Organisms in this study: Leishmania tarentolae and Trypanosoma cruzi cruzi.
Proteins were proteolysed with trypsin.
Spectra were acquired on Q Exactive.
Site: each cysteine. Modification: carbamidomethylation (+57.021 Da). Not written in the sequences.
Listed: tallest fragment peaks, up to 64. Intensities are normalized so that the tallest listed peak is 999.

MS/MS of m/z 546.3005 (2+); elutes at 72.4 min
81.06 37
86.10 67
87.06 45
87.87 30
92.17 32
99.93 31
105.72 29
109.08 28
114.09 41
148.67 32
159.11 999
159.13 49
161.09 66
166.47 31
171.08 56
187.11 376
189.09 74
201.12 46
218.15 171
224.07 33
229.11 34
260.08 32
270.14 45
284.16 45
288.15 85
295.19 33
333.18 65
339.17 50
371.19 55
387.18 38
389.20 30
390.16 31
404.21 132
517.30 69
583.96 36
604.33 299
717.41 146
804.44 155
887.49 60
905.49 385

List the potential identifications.
SVTSLSIADAK
Confidence in the match: 0.99

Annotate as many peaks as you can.
- a(2), 159.11
- y(9), 905.49
- b(2), 187.11
- y(6), 604.33
- y(2), 218.15
- y(8), 804.44
- y(7), 717.41
- y(4), 404.21
- b(3), 288.15
- int TS, 189.09
- y(5), 517.30
- imm L/I, 86.10
- int TS-CO, 161.09
- y(3), 333.18
- y(9)-H2O, 887.49
- int TS-H2O, 171.08
- int IADA, 371.19
- y(2)-NH3, 201.12
- b(3)-H2O, 270.14
- y(4)-NH3, 387.18
- int TSLS, 389.20

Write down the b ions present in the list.
b2 and b3.

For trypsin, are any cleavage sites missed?
No missed cleavages.

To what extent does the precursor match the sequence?
A theoretical m/z of 546.3008 puts the error at -0.5 ppm.

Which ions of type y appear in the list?
y2, y3, y4, y5, y6, y7, y8 and y9.